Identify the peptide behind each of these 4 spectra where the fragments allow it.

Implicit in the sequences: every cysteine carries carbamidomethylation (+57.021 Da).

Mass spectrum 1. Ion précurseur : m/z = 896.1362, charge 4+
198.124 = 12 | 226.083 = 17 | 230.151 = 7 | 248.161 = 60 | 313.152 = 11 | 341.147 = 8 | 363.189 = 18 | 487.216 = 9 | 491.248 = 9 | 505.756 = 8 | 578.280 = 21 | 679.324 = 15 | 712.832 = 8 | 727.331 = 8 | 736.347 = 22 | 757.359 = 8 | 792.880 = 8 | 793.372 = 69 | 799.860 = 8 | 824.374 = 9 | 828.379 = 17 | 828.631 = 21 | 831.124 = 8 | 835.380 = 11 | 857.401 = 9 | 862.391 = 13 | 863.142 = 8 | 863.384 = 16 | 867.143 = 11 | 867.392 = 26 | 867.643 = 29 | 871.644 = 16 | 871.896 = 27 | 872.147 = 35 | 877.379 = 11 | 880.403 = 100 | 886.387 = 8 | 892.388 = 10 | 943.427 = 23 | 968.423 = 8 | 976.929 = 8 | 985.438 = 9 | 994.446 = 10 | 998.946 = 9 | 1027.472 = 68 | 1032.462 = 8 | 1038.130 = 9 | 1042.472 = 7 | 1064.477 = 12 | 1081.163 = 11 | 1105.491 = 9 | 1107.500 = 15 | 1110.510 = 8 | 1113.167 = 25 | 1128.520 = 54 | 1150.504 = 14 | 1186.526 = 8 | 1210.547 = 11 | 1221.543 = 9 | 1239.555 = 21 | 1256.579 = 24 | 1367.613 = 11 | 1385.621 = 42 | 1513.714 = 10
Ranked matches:
  S[Phospho]SSKDSRPSQAAGDNQGDEAKEQTFSGGTSQDTK [35%]
  SS[Phospho]SKDSRPSQAAGDNQGDEAKEQTFSGGTSQDTK [20%]
  SSS[Phospho]KDSRPSQAAGDNQGDEAKEQTFSGGTSQDTK [20%]
  SSSKDS[Phospho]RPSQAAGDNQGDEAKEQTFSGGTSQDTK [10%]
The peaks do not settle the modification site.
Matched peaks (best match):
198.124 = 12 [unassigned] | 226.083 = 17 [unassigned] | 230.151 = 7 [y2-H2O] | 248.161 = 60 [y2] | 313.152 = 11 [internal PSQ] | 341.147 = 8 [unassigned] | 363.189 = 18 [y3] | 487.216 = 9 [b5-H3PO4] | 491.248 = 9 [y4] | 505.756 = 8 [unassigned] | 578.280 = 21 [y5] | 679.324 = 15 [y6] | 712.832 = 8 [unassigned] | 727.331 = 8 [unassigned] | 736.347 = 22 [y7] | 757.359 = 8 [y14++] | 792.880 = 8 [y15++] | 793.372 = 69 [y8] | 799.860 = 8 [b16-H3PO4++] | 824.374 = 9 [unassigned] | 828.379 = 17 [b17-H3PO4++] | 828.631 = 21 [unassigned] | 831.124 = 8 [unassigned] | 835.380 = 11 [unassigned] | 857.401 = 9 [y16++] | 862.391 = 13 [y9-H2O] | 863.142 = 8 [unassigned] | 863.384 = 16 [y9-NH3] | 867.143 = 11 [unassigned] | 867.392 = 26 [unassigned] | 867.643 = 29 [unassigned] | 871.644 = 16 [parent-H3PO4++++] | 871.896 = 27 [parent-H3PO4++++ isotope] | 872.147 = 35 [parent-H3PO4++++ 2nd isotope] | 877.379 = 11 [unassigned] | 880.403 = 100 [y9] | 886.387 = 8 [y26+++] | 892.388 = 10 [unassigned] | 943.427 = 23 [y18++] | 968.423 = 8 [unassigned] | 976.929 = 8 [unassigned] | 985.438 = 9 [unassigned] | 994.446 = 10 [unassigned] | 998.946 = 9 [y19-NH3++] | 1027.472 = 68 [y10] | 1032.462 = 8 [unassigned] | 1038.130 = 9 [y30+++] | 1042.472 = 7 [unassigned] | 1064.477 = 12 [y20++] | 1081.163 = 11 [unassigned] | 1105.491 = 9 [unassigned] | 1107.500 = 15 [unassigned] | 1110.510 = 8 [y11-H2O] | 1113.167 = 25 [unassigned] | 1128.520 = 54 [y11] | 1150.504 = 14 [y22++] | 1186.526 = 8 [unassigned] | 1210.547 = 11 [unassigned] | 1221.543 = 9 [y24++] | 1239.555 = 21 [y12-NH3] | 1256.579 = 24 [y12] | 1367.613 = 11 [y13-H2O] | 1385.621 = 42 [y13] | 1513.714 = 10 [y14]

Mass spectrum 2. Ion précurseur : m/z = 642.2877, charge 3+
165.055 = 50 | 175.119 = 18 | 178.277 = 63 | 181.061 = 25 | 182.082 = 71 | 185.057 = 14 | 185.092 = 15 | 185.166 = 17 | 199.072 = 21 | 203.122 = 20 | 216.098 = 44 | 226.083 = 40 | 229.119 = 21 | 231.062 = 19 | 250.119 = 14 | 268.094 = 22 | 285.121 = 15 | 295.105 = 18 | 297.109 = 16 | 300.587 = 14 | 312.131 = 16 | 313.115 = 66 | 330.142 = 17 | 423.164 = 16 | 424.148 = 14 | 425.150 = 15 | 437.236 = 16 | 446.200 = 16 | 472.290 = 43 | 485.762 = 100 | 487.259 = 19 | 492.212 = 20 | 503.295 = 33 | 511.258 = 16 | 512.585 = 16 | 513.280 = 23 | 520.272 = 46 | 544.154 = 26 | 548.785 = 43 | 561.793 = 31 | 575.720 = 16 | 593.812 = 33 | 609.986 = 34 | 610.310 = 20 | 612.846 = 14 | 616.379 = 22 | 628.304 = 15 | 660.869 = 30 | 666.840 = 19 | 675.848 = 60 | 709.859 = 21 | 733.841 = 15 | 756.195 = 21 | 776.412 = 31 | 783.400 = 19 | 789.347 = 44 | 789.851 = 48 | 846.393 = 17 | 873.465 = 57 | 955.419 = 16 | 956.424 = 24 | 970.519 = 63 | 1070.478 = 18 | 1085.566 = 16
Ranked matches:
  ENSQLDTS[Phospho]PPCLGGNKK [95%]
Matched intensity: 32%
Order not shown by the fragments: E1-Q4, L5-S8, G13-K17
Matched peaks:
165.055 = 50 [unassigned] | 175.119 = 18 [unassigned] | 178.277 = 63 [unassigned] | 181.061 = 25 [unassigned] | 182.082 = 71 [unassigned] | 185.057 = 14 [unassigned] | 185.092 = 15 [unassigned] | 185.166 = 17 [unassigned] | 199.072 = 21 [unassigned] | 203.122 = 20 [unassigned] | 216.098 = 44 [a2] | 226.083 = 40 [b2-H2O] | 229.119 = 21 [unassigned] | 231.062 = 19 [unassigned] | 250.119 = 14 [unassigned] | 268.094 = 22 [unassigned] | 285.121 = 15 [unassigned] | 295.105 = 18 [unassigned] | 297.109 = 16 [unassigned] | 300.587 = 14 [unassigned] | 312.131 = 16 [internal NSQ-H2O] | 313.115 = 66 [b3-H2O] | 330.142 = 17 [internal NSQ] | 423.164 = 16 [unassigned] | 424.148 = 14 [unassigned] | 425.150 = 15 [unassigned] | 437.236 = 16 [y8++] | 446.200 = 16 [unassigned] | 472.290 = 43 [unassigned] | 485.762 = 100 [y9++] | 487.259 = 19 [unassigned] | 492.212 = 20 [unassigned] | 503.295 = 33 [y5] | 511.258 = 16 [unassigned] | 512.585 = 16 [unassigned] | 513.280 = 23 [unassigned] | 520.272 = 46 [y10-H3PO4++] | 544.154 = 26 [unassigned] | 548.785 = 43 [unassigned] | 561.793 = 31 [unassigned] | 575.720 = 16 [unassigned] | 593.812 = 33 [unassigned] | 609.986 = 34 [unassigned] | 610.310 = 20 [unassigned] | 612.846 = 14 [unassigned] | 616.379 = 22 [y6] | 628.304 = 15 [y12-H3PO4++] | 660.869 = 30 [unassigned] | 666.840 = 19 [unassigned] | 675.848 = 60 [unassigned] | 709.859 = 21 [unassigned] | 733.841 = 15 [y13++] | 756.195 = 21 [unassigned] | 776.412 = 31 [y7] | 783.400 = 19 [unassigned] | 789.347 = 44 [unassigned] | 789.851 = 48 [unassigned] | 846.393 = 17 [unassigned] | 873.465 = 57 [y8] | 955.419 = 16 [unassigned] | 956.424 = 24 [unassigned] | 970.519 = 63 [y9] | 1070.478 = 18 [unassigned] | 1085.566 = 16 [unassigned]

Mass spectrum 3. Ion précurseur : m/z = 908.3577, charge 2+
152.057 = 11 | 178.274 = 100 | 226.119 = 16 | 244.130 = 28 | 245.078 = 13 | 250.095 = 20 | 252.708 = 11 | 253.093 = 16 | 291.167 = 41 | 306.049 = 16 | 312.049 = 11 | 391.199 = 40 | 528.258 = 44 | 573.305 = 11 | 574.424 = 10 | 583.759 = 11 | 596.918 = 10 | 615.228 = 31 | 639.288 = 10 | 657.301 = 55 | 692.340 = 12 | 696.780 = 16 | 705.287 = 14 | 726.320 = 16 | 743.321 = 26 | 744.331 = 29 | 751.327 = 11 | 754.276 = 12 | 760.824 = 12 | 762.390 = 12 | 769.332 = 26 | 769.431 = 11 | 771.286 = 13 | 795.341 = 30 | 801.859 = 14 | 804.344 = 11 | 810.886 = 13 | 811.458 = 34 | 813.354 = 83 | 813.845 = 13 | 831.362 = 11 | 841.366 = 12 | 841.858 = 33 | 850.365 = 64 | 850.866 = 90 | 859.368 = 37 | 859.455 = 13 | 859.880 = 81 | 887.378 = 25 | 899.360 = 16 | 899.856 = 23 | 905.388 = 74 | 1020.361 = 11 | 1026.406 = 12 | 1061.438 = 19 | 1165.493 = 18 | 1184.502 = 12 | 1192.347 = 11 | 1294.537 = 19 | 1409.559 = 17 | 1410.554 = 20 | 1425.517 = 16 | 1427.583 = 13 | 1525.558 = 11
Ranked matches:
  KFDHESS[Phospho]PGTDEDKSG [95%]
Matched intensity: 41%
Order not shown by the fragments: K1-D3, P8-D13, K14-G16
Matched peaks:
152.057 = 11 [unassigned] | 178.274 = 100 [unassigned] | 226.119 = 16 [unassigned] | 244.130 = 28 [internal DK] | 245.078 = 13 [internal DE] | 250.095 = 20 [unassigned] | 252.708 = 11 [unassigned] | 253.093 = 16 [internal DH] | 291.167 = 41 [y3] | 306.049 = 16 [unassigned] | 312.049 = 11 [unassigned] | 391.199 = 40 [b3] | 528.258 = 44 [b4] | 573.305 = 11 [unassigned] | 574.424 = 10 [unassigned] | 583.759 = 11 [unassigned] | 596.918 = 10 [unassigned] | 615.228 = 31 [internal PGTDED] | 639.288 = 10 [b5-H2O] | 657.301 = 55 [b5] | 692.340 = 12 [unassigned] | 696.780 = 16 [unassigned] | 705.287 = 14 [unassigned] | 726.320 = 16 [b6-H2O] | 743.321 = 26 [unassigned] | 744.331 = 29 [b6] | 751.327 = 11 [unassigned] | 754.276 = 12 [b13-H2O++] | 760.824 = 12 [unassigned] | 762.390 = 12 [unassigned] | 769.332 = 26 [unassigned] | 769.431 = 11 [unassigned] | 771.286 = 13 [unassigned] | 795.341 = 30 [unassigned] | 801.859 = 14 [unassigned] | 804.344 = 11 [unassigned] | 810.886 = 13 [unassigned] | 811.458 = 34 [unassigned] | 813.354 = 83 [b7-H3PO4] | 813.845 = 13 [unassigned] | 831.362 = 11 [unassigned] | 841.366 = 12 [unassigned] | 841.858 = 33 [unassigned] | 850.365 = 64 [unassigned] | 850.866 = 90 [unassigned] | 859.368 = 37 [parent-H3PO4++] | 859.455 = 13 [unassigned] | 859.880 = 81 [unassigned] | 887.378 = 25 [y9-H2O] | 899.360 = 16 [parent-H2O++] | 899.856 = 23 [parent-NH3++] | 905.388 = 74 [y9] | 1020.361 = 11 [unassigned] | 1026.406 = 12 [unassigned] | 1061.438 = 19 [y11-H3PO4] | 1165.493 = 18 [unassigned] | 1184.502 = 12 [unassigned] | 1192.347 = 11 [unassigned] | 1294.537 = 19 [unassigned] | 1409.559 = 17 [unassigned] | 1410.554 = 20 [unassigned] | 1425.517 = 16 [y13] | 1427.583 = 13 [b13-H3PO4] | 1525.558 = 11 [b13]

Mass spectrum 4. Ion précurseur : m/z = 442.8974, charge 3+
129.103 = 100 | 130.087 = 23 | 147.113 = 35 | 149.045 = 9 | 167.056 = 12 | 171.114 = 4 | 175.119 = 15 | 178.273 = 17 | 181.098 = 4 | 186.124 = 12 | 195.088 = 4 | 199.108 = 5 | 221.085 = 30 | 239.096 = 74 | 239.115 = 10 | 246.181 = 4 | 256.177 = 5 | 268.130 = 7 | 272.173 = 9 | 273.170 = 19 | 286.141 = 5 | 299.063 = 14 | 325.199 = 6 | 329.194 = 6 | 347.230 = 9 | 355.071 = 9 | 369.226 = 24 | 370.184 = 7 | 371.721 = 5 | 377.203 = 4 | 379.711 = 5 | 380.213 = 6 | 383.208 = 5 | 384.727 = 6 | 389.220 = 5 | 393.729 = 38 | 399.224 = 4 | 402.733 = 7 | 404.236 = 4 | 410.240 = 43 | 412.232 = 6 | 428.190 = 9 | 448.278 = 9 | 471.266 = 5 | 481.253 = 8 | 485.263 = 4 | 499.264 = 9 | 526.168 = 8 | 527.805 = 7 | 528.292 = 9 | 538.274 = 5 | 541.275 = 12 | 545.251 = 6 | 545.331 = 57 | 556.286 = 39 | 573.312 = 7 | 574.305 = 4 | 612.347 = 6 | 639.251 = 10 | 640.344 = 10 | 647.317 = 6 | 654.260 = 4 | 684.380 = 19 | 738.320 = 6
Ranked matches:
  RVS[Phospho]SSGKPTSLK [40%]
  RVSS[Phospho]SGKPTSLK [30%]
  RVSSS[Phospho]GKPTSLK [25%]
The peaks do not settle the modification site.
Matched peaks (best match):
129.103 = 100 [y1-H2O] | 130.087 = 23 [y1-NH3] | 147.113 = 35 [y1] | 149.045 = 9 [unassigned] | 167.056 = 12 [unassigned] | 171.114 = 4 [unassigned] | 175.119 = 15 [unassigned] | 178.273 = 17 [unassigned] | 181.098 = 4 [unassigned] | 186.124 = 12 [unassigned] | 195.088 = 4 [unassigned] | 199.108 = 5 [unassigned] | 221.085 = 30 [unassigned] | 239.096 = 74 [unassigned] | 239.115 = 10 [unassigned] | 246.181 = 4 [unassigned] | 256.177 = 5 [b2] | 268.130 = 7 [internal PTS-H2O] | 272.173 = 9 [unassigned] | 273.170 = 19 [y5++] | 286.141 = 5 [internal PTS] | 299.063 = 14 [unassigned] | 325.199 = 6 [b3-H3PO4] | 329.194 = 6 [unassigned] | 347.230 = 9 [y3] | 355.071 = 9 [unassigned] | 369.226 = 24 [unassigned] | 370.184 = 7 [unassigned] | 371.721 = 5 [unassigned] | 377.203 = 4 [unassigned] | 379.711 = 5 [unassigned] | 380.213 = 6 [unassigned] | 383.208 = 5 [unassigned] | 384.727 = 6 [unassigned] | 389.220 = 5 [unassigned] | 393.729 = 38 [unassigned] | 399.224 = 4 [internal PTSL] | 402.733 = 7 [unassigned] | 404.236 = 4 [unassigned] | 410.240 = 43 [parent-H3PO4+++] | 412.232 = 6 [b4-H3PO4] | 428.190 = 9 [unassigned] | 448.278 = 9 [y4] | 471.266 = 5 [unassigned] | 481.253 = 8 [unassigned] | 485.263 = 4 [b10-H3PO4++] | 499.264 = 9 [b5-H3PO4] | 526.168 = 8 [unassigned] | 527.805 = 7 [unassigned] | 528.292 = 9 [unassigned] | 538.274 = 5 [unassigned] | 541.275 = 12 [unassigned] | 545.251 = 6 [unassigned] | 545.331 = 57 [y5] | 556.286 = 39 [b6-H3PO4] | 573.312 = 7 [unassigned] | 574.305 = 4 [unassigned] | 612.347 = 6 [unassigned] | 639.251 = 10 [unassigned] | 640.344 = 10 [unassigned] | 647.317 = 6 [unassigned] | 654.260 = 4 [b6] | 684.380 = 19 [b7-H3PO4] | 738.320 = 6 [unassigned]

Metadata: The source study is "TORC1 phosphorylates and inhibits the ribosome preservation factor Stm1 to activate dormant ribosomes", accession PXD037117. The study's record names Saccharomyces cerevisiae and Homo sapiens. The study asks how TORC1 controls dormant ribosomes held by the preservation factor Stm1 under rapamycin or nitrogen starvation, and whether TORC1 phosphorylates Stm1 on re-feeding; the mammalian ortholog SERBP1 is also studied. Mass spectrometer: Orbitrap Fusion Lumos.